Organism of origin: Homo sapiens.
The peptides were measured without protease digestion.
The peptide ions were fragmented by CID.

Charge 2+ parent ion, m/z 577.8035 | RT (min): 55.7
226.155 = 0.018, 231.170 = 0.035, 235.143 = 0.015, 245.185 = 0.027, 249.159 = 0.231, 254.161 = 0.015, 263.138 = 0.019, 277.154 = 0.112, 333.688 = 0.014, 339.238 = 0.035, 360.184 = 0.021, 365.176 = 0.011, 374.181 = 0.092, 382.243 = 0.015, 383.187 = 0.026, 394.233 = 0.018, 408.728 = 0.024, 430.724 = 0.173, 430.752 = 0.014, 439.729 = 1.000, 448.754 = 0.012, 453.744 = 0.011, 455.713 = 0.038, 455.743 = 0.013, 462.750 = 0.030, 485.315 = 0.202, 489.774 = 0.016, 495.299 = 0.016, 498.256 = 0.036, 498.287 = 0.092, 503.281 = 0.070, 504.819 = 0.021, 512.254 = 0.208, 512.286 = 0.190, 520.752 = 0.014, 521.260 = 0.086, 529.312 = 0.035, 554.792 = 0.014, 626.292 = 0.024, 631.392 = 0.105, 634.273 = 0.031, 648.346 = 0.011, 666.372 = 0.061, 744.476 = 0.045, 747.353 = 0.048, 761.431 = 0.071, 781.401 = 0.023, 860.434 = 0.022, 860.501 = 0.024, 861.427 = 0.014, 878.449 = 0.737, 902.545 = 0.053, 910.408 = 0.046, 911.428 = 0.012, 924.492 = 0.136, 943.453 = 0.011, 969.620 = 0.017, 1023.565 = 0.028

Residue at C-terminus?
That is leucine or isoleucine (L/I).

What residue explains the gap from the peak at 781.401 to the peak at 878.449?
Here the gap is 97.048, a match for proline (P) with its residue mass of 97.053.

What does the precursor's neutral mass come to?
Using (m/z − 1.00728) × 2, the mass is 1153.592 Da.

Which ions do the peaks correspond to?
y(2) +LL: 245.185
y(3) +H: 382.243
y(4) +F: 529.312
y(5) +H: 666.372
y(5)++: 333.688
y(6) +D: 781.401
y(7) +P: 878.449
y(7)++: 439.729
y(8)++ +Y: 521.260
b(2) +LY: 277.154
b(5) +PDH: 626.292
b(7)++ +FH: 455.713
b(8)++ +L: 512.254
y(7)-H2O: 860.434
y(7)-H2O++: 430.724
a(2): 249.159
internal-PDHFH: 634.273
internal-PDHFHL: 747.353

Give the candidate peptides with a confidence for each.
1) LYPDHFHLL [high, 99%]
Looks chimeric with: LYSRQLYVL (2+), giving y(2) 231.170, y(3) 394.233, b(5) 648.346, b(6) 761.431, b(7) 924.492, b(8) 1023.565